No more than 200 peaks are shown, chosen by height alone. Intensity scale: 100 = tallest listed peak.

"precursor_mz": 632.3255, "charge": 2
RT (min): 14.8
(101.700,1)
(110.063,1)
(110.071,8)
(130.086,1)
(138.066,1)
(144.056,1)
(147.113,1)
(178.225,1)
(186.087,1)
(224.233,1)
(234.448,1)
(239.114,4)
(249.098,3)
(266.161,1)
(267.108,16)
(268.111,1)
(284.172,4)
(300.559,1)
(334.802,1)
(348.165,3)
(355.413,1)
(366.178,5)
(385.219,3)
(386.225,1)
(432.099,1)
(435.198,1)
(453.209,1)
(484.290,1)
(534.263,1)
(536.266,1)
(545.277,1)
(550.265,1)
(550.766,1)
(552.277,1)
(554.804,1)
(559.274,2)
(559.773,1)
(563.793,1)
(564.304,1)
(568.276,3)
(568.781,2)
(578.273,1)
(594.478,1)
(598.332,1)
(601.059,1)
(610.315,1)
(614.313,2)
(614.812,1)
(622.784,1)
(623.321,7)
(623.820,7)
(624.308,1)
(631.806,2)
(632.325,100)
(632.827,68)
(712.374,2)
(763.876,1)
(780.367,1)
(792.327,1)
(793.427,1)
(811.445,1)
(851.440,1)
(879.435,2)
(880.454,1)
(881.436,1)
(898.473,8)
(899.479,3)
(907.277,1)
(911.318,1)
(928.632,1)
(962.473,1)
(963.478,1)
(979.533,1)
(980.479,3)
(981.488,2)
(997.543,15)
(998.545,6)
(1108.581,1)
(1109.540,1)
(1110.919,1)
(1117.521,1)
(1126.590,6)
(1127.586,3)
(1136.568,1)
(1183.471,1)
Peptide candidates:
#1 HEVSVNNVTHK	very high
Modifications: none
Molecular formula: C53H86N18O18
Mass error: -0.2 ppm
Intensity explained: 92%
Backbone bonds with an ion: 10 of 10
Order taken from the database: none
Fragment ions:
632.325,prec^2
632.827,prec^2 isotope
267.108,b2
997.543,y9
110.071,immonium H
898.473,y8
623.321,prec-H2O^2
623.820,prec-H2O^2 isotope
998.545,y9 isotope
1126.590,y10
366.178,b3
284.172,y2
239.114,a2
980.479,b9
348.165,b3-H2O
1127.586,y10 isotope
385.219,y3
899.479,y8 isotope
249.098,b2-H2O
559.274,b10^2
879.435,b8
981.488,b9 isotope
712.374,y6
563.793,y10^2
550.265,b10-H2O^2
962.473,b9-H2O
979.533,y9-H2O
811.445,y7
268.111,b2 isotope
559.773,b10^2 isotope
1108.581,y10-H2O
453.209,b4
880.454,y8-H2O
851.440,a8
780.367,b7
266.161,y2-H2O
534.263,b5-H2O
147.113,y1
552.277,b5
963.478,b9-H2O isotope
550.766,b10-H2O^2 isotope
386.225,y3 isotope
598.332,y5
484.290,y4
435.198,b4-H2O
793.427,y7-H2O
130.086,y1-NH3

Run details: Experimental condition: run type: standard. Fragmentation by HCD. Material: synthetic peptides.